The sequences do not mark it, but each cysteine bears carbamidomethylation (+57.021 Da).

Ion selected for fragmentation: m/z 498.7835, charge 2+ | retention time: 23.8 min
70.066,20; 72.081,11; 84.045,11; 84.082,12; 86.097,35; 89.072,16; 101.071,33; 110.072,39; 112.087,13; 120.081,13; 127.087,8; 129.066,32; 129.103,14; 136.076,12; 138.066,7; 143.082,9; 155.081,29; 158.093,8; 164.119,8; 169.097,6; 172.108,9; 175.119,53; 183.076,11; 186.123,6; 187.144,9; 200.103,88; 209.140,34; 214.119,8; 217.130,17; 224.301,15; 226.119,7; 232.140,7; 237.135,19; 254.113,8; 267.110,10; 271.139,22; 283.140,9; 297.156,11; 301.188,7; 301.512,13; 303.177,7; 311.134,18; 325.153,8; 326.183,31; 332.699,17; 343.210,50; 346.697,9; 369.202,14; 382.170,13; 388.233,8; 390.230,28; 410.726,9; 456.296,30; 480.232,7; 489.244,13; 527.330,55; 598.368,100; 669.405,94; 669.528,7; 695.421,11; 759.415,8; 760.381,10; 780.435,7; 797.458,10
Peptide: GAAQAAALPAR, probability 0.99
Modifications: none
Chemical formula: C42H73N15O13
Monoisotopic mass: 995.5512 Da
Precursor mass error: +1.2 ppm
Matched intensity: 60%
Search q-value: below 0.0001
Order taken from the database: G1-A2, P9-A10
Peak labels: [(70.066, "imm. P"), (84.045, "imm. Q-17"), (86.097, "imm. L/I"), (101.071, "a2"), (112.087, "imm. R-17"), (129.066, "b2"), (143.082, "internal AA"), (158.093, "y1-17"), (169.097, "internal PA"), (172.108, "a3"), (175.119, "y1"), (200.103, "b3"), (214.119, "internal AAA"), (271.139, "internal AAQ"), (311.134, "b4-17"), (326.183, "y3-17"), (343.210, "y3"), (382.170, "b5-17"), (456.296, "y4"), (527.330, "y5"), (598.368, "y6"), (669.405, "y7"), (780.435, "y8-17"), (797.458, "y8")]

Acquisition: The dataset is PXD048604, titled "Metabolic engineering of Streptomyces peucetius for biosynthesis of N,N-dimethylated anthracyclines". The sample under study is from Streptomyces peucetius subsp. caesius. Peptides were generated by digestion with trypsin. Acquisition: HCD on Q Exactive HF.